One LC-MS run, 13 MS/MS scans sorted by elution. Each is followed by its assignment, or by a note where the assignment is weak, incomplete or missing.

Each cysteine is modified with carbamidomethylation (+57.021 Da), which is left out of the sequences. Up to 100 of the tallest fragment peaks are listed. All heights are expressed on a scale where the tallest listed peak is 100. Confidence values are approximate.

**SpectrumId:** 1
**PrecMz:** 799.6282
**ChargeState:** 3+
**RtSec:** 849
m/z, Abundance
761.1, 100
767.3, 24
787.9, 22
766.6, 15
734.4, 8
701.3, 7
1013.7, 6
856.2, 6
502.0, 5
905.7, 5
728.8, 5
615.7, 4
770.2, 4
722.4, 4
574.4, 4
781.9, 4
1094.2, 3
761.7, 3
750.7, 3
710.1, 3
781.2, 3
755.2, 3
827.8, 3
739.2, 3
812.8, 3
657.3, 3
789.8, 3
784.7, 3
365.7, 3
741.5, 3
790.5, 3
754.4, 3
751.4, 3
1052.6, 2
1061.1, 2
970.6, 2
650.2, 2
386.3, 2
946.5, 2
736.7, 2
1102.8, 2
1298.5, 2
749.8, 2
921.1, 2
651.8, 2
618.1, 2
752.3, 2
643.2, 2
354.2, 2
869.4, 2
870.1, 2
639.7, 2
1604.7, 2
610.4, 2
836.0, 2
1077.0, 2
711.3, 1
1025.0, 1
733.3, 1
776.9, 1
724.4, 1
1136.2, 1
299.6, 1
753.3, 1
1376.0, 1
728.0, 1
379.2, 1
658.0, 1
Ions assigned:
365.7: y6 2+
812.8: y14 2+
905.7: y16 2+ +GK
1013.7: y18 2+ +SE
741.5: b13 2+
386.3: y3-H2O
827.8: y15-H3PO4 2+
856.2: y16-H3PO4 2+
755.2: b7-H2O
767.3: precursor-H3PO4 3+
Candidate sequences:
#1 ENQSEGKGS[Phospho]DS[Phospho]DSEGDNPEKK | 0.80
#2 ENQSEGKGS[Phospho]DSDS[Phospho]EGDNPEKK | 0.20
The peaks do not settle the modification site.

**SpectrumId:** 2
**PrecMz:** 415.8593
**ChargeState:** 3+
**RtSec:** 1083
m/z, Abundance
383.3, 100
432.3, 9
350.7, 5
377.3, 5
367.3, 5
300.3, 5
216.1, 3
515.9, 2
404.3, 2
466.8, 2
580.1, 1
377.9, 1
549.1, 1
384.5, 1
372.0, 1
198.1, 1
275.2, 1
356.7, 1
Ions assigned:
300.3: y5 2+
432.3: y7 2+ +PS[Phospho]
216.1: b2 +SK
367.3: b9 3+
383.3: precursor-H3PO4 3+
Candidate sequences:
#1 SKS[Phospho]PS[Phospho]PLKNK | 0.90
Molecular formula: C47H86N14O21P2
Bonds covered: 4 of 9

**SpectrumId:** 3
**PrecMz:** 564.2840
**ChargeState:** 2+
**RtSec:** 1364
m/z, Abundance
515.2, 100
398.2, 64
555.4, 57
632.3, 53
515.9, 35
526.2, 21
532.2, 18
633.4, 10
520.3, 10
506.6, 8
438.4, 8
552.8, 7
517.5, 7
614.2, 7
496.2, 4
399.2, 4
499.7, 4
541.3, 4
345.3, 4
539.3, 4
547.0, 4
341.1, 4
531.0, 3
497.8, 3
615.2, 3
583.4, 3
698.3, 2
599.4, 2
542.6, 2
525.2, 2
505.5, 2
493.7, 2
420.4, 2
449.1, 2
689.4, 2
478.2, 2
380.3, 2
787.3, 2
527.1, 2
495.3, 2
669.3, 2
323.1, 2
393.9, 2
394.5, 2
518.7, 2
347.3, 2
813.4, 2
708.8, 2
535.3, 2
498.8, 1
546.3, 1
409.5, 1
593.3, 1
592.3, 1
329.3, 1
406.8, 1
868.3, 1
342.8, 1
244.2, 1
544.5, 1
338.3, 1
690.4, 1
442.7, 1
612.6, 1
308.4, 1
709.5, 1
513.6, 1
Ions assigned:
341.1: y3 +PPK
438.4: y4 +P
632.3: y6 +PP
496.2: b4
398.2: b4-H3PO4
592.3: b6-H3PO4
689.4: b7-H3PO4
515.2: precursor-H3PO4 2+
555.4: precursor-H2O 2+
399.2: b4-H3PO4 M+1
633.4: y6 M+1
Candidate sequences:
#1 RTAS[Phospho]PPPPPK | 0.95
Molecular formula: C47H79N14O16P
Bonds covered: 3 of 9

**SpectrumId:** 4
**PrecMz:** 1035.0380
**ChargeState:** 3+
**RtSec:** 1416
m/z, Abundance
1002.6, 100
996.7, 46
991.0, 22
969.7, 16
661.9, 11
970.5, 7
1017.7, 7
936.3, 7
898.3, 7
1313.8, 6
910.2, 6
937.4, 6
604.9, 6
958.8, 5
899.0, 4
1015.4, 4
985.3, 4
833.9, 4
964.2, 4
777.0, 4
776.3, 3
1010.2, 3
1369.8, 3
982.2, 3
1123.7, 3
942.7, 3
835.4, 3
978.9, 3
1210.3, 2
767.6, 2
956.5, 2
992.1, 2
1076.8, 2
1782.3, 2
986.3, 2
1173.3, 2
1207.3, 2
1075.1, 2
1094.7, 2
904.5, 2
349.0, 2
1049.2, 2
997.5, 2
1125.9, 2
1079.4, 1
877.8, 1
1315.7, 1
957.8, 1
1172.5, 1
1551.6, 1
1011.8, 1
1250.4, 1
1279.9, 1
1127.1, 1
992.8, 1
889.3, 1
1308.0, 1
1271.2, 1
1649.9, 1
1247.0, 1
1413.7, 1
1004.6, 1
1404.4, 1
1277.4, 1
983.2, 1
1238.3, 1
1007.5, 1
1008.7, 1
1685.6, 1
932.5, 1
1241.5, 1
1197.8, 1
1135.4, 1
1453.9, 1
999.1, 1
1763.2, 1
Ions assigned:
835.4: y7
936.3: y8 +T
604.9: y11 2+ +NSA
661.9: y12 2+ +N
898.3: y16 2+
1313.8: y22 2+
942.7: y24 3+ +AE
1123.7: y20-H3PO4 2+
910.2: y24-H3PO4 3+
991.0: y25-H2O 3+
1210.3: b10-H3PO4
956.5: b16-H3PO4 2+
996.7: b16-H2O 2+ or b16-NH3 2+
1002.6: precursor-H3PO4 3+
Candidate sequences:
#1 NYAES[Phospho]DHS[Phospho]EDEDNDNNSATTEESNKK | 0.95
Molecular formula: C114H173N35O63P2
Bonds covered: 7 of 25

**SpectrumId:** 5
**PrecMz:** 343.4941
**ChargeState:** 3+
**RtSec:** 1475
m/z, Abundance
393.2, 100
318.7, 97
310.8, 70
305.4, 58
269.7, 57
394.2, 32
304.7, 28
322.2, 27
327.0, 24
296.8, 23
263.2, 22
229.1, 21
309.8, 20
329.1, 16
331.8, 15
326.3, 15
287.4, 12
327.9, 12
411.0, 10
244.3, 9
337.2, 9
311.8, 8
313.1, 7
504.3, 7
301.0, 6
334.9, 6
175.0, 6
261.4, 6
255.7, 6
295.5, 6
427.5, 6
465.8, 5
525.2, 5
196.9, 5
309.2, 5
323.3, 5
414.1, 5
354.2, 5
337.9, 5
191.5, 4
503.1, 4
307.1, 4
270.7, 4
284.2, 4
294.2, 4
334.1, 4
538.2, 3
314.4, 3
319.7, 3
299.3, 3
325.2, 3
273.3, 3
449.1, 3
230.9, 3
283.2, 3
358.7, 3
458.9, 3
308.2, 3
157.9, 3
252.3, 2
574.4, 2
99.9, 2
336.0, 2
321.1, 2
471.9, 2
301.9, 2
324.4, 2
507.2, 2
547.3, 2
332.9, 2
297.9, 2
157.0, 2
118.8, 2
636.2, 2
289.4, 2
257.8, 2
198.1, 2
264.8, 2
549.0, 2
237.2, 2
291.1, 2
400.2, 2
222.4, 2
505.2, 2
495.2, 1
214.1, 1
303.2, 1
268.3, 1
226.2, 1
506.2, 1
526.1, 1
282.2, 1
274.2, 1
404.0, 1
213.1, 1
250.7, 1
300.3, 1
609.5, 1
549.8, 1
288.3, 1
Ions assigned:
175.0: y1 +R
322.2: y2 +F
244.3: b2 +SR
411.0: b3 +S[Phospho]
318.7: b5 2+ +PQ
313.1: b3-H3PO4
269.7: b5-H3PO4 2+
305.4: b6-H3PO4 2+
309.8: y5 2+ or b5-H2O 2+
393.2: y3 or y6 2+
310.8: precursor-H3PO4 3+
Candidate sequences:
#1 SRS[Phospho]PQAFR | 0.55
#2 S[Phospho]RSPQAFR | 0.45
The peaks do not settle the modification site.

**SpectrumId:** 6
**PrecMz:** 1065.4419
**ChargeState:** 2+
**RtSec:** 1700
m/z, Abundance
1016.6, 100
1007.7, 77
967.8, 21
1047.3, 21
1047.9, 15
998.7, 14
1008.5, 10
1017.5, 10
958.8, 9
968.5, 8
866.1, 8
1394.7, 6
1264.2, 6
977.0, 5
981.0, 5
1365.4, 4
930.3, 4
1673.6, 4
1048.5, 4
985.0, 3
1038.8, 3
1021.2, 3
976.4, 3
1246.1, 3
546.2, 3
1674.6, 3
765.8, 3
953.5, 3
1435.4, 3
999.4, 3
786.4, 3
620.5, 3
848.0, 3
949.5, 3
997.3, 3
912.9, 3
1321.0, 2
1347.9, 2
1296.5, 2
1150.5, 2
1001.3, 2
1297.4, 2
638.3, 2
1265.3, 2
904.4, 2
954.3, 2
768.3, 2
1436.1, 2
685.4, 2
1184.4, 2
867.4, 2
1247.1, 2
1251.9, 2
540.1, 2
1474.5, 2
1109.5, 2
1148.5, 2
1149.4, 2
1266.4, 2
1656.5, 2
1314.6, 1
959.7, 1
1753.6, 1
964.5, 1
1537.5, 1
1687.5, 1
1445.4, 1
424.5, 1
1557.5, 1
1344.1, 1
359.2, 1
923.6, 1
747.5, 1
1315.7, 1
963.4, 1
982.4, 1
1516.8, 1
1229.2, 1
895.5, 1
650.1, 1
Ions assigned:
866.1: y7
620.5: y10 2+ +MKD
953.5: y17 2+
1021.2: b10
1264.2: b12 +KD
768.3: y7-H3PO4
1296.5: y12-H3PO4
904.4: y17-H3PO4 2+
638.3: b7-H3PO4
1673.6: b16-H3PO4
1016.6: precursor-H3PO4 2+
1265.3: b12 M+1
1674.6: b16-H3PO4 M+1
Candidate sequences:
#1 HSLSGSS[Phospho]PGMKDT[Phospho]PQTPSR | 0.35
#2 HSLSGSS[Phospho]PGMKDTPQT[Phospho]PSR | 0.25
#3 HSLS[Phospho]GSSPGMKDT[Phospho]PQTPSR | 0.15
#4 HSLS[Phospho]GSSPGMKDTPQT[Phospho]PSR | 0.10
#5 another sequence or form | 0.15
The peaks do not settle the modification site.

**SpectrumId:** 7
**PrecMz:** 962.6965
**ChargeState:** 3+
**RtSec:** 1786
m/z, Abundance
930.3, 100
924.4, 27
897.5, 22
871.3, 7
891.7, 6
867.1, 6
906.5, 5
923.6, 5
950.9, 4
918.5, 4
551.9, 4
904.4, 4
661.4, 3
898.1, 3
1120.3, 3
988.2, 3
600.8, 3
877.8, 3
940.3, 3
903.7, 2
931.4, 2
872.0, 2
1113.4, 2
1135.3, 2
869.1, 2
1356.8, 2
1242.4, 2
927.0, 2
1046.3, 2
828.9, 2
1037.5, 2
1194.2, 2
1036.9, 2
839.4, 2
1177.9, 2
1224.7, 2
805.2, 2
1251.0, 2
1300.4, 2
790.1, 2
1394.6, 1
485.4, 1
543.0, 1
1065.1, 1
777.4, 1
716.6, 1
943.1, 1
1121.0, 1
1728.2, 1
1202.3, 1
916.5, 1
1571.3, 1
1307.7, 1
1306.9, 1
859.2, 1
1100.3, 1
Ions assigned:
661.4: y5
600.8: y9 2+
1242.4: y19 2+
1113.4: b18 2+
1356.8: b22 2+
551.9: y9-H3PO4 2+
988.2: y16-H3PO4 2+
918.5: b15-H2O 2+
872.0: b22-H3PO4 3+
930.3: precursor-H3PO4 3+
Candidate sequences:
#1 ASEDES[Phospho]DLEDEEEKS[Phospho]QEDTEQKR | 0.80
#2 ASEDES[Phospho]DLEDEEEKSQEDT[Phospho]EQKR | 0.10
#3 AS[Phospho]EDESDLEDEEEKS[Phospho]QEDTEQKR | 0.05
The peaks do not settle the modification site.

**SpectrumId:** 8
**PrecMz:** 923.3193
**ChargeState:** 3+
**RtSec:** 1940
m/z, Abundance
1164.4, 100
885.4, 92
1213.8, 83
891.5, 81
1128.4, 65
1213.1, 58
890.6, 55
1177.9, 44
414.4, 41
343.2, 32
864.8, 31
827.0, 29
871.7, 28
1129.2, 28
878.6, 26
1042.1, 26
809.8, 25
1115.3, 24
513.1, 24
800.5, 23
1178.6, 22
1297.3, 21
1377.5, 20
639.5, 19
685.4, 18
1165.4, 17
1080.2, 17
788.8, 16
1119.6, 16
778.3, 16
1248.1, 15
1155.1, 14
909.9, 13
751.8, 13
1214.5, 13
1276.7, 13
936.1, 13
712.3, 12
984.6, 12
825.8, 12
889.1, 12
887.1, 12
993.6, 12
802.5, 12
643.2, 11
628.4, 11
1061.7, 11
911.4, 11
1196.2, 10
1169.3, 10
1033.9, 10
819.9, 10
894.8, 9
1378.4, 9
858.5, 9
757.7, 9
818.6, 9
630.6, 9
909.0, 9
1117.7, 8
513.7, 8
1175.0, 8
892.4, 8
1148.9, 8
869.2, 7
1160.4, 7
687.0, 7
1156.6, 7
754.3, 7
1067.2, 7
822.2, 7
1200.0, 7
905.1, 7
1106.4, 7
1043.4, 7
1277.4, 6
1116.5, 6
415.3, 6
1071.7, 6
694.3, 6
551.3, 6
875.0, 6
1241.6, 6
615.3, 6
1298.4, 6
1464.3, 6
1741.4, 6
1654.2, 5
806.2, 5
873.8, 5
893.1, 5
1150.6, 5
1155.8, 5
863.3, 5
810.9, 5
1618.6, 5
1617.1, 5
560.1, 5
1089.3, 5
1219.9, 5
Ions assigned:
343.2: y3 +PAR
414.4: y4 +A
513.1: y5 +V
628.4: y6 +D
685.4: y7 +G
800.5: y8 +D
751.8: y14 2+
712.3: b5
984.6: b15 2+
1128.4: b18 2+ +DGD
1177.9: b19 2+ +V
1213.8: b20 2+ +A
694.3: b5-H2O
778.3: b12-H3PO4 2+
936.1: b15-H3PO4 2+
993.6: b16-H3PO4 2+
1164.4: b20-H3PO4 2+
1213.1: b21-H3PO4 2+
911.4: y9-H2O or b14-H2O 2+
1297.3: b10-H3PO4 or b22 2+
890.6: precursor-H3PO4 3+
415.3: y4 M+1
Candidate sequences:
#1 EHYS[Phospho]DS[Phospho]EEEEEEGEEDGDVAPAR | 0.50
#2 EHY[Phospho]SDS[Phospho]EEEEEEGEEDGDVAPAR | 0.35
#3 EHY[Phospho]S[Phospho]DSEEEEEEGEEDGDVAPAR | 0.10
The peaks do not settle the modification site.

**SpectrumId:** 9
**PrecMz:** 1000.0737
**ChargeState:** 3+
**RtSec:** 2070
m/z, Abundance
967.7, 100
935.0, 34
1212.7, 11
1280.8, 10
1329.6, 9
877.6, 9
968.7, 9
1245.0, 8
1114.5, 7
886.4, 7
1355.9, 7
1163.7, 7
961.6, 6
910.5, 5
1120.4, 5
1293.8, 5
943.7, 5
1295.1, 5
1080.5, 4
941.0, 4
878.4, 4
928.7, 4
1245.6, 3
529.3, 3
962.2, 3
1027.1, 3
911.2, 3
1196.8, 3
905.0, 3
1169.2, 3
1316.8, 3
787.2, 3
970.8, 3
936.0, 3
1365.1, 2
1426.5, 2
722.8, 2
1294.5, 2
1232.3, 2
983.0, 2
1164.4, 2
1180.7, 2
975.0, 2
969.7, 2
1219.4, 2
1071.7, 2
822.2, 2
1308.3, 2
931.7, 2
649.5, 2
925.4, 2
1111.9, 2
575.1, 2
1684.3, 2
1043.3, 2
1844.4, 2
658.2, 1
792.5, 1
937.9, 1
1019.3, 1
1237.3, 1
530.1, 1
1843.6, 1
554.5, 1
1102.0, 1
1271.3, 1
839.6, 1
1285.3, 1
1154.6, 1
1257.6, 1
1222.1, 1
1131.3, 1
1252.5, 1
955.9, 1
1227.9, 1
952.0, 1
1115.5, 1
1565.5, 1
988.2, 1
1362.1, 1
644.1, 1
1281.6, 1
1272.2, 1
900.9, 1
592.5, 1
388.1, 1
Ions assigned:
529.3: y9 2+
935.0: y15 2+
1169.2: y19 2+
1212.7: y20 2+ +S
1329.6: y22 2+ +AY
1365.1: y23 2+ +A
910.5: y23 3+
1027.1: y17-H3PO4 2+
1163.7: y20-H3PO4 2+
1245.0: y21-H3PO4 2+
1280.8: y22-H3PO4 2+
877.6: y23-H3PO4 3+
967.7: precursor-H3PO4 3+
Candidate sequences:
#1 GLVAAYSGES[Phospho]DS[Phospho]EEEQERGGPEREEK | 0.75
#2 GLVAAYS[Phospho]GESDS[Phospho]EEEQERGGPEREEK | 0.20
The peaks do not settle the modification site.

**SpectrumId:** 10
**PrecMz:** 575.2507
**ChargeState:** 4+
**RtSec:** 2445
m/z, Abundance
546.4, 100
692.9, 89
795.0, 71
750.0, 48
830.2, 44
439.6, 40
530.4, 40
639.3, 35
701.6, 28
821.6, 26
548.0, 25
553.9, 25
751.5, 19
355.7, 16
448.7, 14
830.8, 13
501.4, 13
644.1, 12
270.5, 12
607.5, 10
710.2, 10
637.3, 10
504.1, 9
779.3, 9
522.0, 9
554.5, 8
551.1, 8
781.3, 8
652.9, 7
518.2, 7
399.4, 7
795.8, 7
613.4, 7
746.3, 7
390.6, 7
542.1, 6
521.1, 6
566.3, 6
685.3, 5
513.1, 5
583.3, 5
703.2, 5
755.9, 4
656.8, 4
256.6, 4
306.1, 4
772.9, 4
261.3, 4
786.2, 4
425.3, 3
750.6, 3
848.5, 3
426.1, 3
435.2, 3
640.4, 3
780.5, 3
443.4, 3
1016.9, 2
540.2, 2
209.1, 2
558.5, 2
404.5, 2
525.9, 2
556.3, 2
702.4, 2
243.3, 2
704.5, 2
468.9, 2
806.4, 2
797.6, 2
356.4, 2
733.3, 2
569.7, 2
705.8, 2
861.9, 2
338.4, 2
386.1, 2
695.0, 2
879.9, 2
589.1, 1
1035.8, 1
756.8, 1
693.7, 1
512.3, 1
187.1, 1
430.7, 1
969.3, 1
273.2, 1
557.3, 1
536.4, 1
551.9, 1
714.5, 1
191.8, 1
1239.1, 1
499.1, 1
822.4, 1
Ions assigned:
548.0: y4
518.2: y9 2+
553.9: y10 2+ +A
637.3: y11 2+ +S[Phospho]
701.6: y12 2+ +E
751.5: y13 2+ +V
501.4: y13 3+
795.0: y14 2+ +S
530.4: y14 3+
830.2: y15 2+ +A
209.1: b2 +HA
540.2: b5 +FSP
270.5: b5 2+
639.3: b6 +V
710.2: b7 +A
355.7: b7 2+
448.7: b9 2+ +SV
513.1: b10 2+ +E
644.1: y5-NH3
692.9: y12-H2O 2+
781.3: y15-H3PO4 2+
522.0: b5-H2O
779.3: b8-H2O
504.1: b10-H2O 2+
583.3: b12-H3PO4 2+
821.6: y15-H2O 2+ or y15-NH3 2+
551.1: precursor-H3PO4 4+
640.4: b6 M+1
780.5: b8-H2O M+1
Candidate sequences:
#1 HAFSPVASVES[Phospho]ASGETLHS[Phospho]PK | 0.85
#2 HAFSPVASVESAS[Phospho]GETLHS[Phospho]PK | 0.05
The peaks do not settle the modification site.
Molecular formula: C93H146N26O38P2
Bonds covered: 10 of 20

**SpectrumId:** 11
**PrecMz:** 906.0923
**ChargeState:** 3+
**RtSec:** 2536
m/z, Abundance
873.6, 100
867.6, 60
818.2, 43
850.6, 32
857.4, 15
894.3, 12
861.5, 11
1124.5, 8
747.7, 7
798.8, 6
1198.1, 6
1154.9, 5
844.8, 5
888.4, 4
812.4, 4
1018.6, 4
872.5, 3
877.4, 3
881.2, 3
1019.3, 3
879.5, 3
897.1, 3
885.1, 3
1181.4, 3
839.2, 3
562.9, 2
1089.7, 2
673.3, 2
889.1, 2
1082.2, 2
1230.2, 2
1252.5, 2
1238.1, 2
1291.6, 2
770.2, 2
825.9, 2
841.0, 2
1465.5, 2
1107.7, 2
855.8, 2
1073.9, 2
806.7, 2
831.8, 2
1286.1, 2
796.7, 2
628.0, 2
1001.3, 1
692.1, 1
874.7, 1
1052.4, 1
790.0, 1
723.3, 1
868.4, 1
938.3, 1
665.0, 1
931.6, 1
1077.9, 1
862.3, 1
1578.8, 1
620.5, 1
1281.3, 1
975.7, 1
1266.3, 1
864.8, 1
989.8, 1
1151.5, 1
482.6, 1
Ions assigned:
673.3: y6
857.4: y8 +PS
1124.5: y11 +PGL
562.9: y11 2+
1018.6: y19 2+
770.2: y22 3+ +GSQ
1198.1: y23 2+ +S
818.2: y24 3+ +G
850.6: y25 3+ +P
747.7: b15-H3PO4 2+
881.2: b18-H3PO4 2+
894.3: b10-H2O or y16-H2O 2+
873.6: precursor-H3PO4 3+
Candidate sequences:
#1 S[Phospho]PGSGSQSSGWHEVEPGLPSPSTLKK | 0.75
#2 SPGS[Phospho]GSQSSGWHEVEPGLPSPSTLKK | 0.10
#3 another sequence or form | 0.15
The peaks do not settle the modification site.

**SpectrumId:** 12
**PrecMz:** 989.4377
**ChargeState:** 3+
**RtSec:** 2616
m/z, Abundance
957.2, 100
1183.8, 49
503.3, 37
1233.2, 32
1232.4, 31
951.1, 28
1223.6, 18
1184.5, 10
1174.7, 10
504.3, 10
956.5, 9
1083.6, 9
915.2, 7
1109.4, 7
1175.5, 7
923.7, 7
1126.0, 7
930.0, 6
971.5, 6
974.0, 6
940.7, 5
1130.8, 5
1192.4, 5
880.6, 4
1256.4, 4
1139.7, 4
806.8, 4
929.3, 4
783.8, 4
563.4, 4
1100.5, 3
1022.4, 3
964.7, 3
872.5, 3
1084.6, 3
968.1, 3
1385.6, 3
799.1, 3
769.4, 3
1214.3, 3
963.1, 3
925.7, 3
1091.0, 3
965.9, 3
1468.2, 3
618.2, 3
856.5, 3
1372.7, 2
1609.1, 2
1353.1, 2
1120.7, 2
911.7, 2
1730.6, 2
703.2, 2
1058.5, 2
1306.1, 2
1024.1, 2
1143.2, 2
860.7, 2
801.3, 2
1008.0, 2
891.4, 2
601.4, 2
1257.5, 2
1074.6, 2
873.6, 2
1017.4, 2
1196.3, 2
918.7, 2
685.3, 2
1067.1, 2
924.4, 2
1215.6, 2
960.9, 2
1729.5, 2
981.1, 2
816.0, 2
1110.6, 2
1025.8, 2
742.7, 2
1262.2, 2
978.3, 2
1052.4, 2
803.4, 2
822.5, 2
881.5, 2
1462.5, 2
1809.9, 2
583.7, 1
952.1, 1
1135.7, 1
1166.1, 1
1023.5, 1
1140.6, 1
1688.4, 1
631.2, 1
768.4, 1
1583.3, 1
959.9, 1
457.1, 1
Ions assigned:
503.3: y5
618.2: y6 +D
1109.4: y11
1385.6: y13 +EF
1083.6: y20 2+
801.3: b7
1022.4: b18 2+
1174.7: b21 2+ +SFA
1353.1: b25 2+
806.8: b15-H3PO4 2+
880.6: b16-H3PO4 2+
1126.0: b21-H3PO4 2+
1183.8: b22-H3PO4 2+
1223.6: b22-H2O 2+
1232.4: b22 2+ or b23-H3PO4 2+
957.2: precursor-H3PO4 3+
504.3: y5 M+1
1110.6: y11 M+1
Candidate sequences:
#1 GS[Phospho]PVRHSPPELSQEEFGESFADPGSSR | 0.55
#2 GSPVRHS[Phospho]PPELSQEEFGESFADPGSSR | 0.30
#3 another sequence or form | 0.15
The peaks do not settle the modification site.

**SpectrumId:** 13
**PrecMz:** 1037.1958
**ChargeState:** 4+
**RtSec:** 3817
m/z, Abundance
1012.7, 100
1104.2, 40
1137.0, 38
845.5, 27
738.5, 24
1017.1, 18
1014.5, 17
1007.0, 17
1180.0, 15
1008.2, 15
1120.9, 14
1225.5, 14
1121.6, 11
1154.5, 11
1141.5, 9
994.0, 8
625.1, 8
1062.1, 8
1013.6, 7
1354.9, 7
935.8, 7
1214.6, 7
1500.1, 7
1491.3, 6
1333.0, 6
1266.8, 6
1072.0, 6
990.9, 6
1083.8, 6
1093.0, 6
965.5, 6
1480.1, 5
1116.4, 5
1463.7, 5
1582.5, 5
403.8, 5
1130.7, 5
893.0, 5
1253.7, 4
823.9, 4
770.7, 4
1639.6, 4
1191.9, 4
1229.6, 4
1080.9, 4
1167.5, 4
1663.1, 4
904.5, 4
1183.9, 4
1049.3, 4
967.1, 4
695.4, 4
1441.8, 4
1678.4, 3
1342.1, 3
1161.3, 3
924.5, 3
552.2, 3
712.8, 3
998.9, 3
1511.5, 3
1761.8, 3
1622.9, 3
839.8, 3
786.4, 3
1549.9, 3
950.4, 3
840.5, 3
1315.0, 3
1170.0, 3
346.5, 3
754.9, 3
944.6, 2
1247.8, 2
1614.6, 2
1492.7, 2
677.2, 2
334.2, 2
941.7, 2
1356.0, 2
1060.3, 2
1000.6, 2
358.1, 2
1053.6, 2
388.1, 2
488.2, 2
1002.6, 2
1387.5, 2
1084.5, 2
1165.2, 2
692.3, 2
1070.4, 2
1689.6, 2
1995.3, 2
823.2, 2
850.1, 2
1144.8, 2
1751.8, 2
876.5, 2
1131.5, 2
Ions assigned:
403.8: y6 2+
1463.7: y12
845.5: y14 2+ +PE
1141.5: y18 2+
1170.0: y19 2+ +G
1137.0: y28 3+
738.5: b6
904.5: b15 2+
1342.1: b22 2+
944.6: y16-H3PO4 2+
1120.9: y19-H3PO4 2+
1225.5: y20-H2O 2+
1104.2: y28-H3PO4 3+
1180.0: b20-H3PO4 2+
1678.4: b29-H3PO4 2+
1012.7: precursor-H3PO4 4+
Candidate sequences:
#1 LHNFIIPDVLEEEEEGS[Phospho]ES[Phospho]EPEGQDIDELYHFVK | 0.99
Molecular formula: C177H263N41O70P2
Bonds covered: 6 of 33

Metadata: The biological source of the sample is Mus musculus. Recorded for this sample: run type: fraction series; material: testis; extract: phosphopeptides, SCX-IMAC enrichment; fraction: 11. The enzyme used for digestion was trypsin. MS/MS on LTQ Orbitrap, fragmentation by CID. Low-resolution MS/MS; allow 0.5 m/z on fragment masses.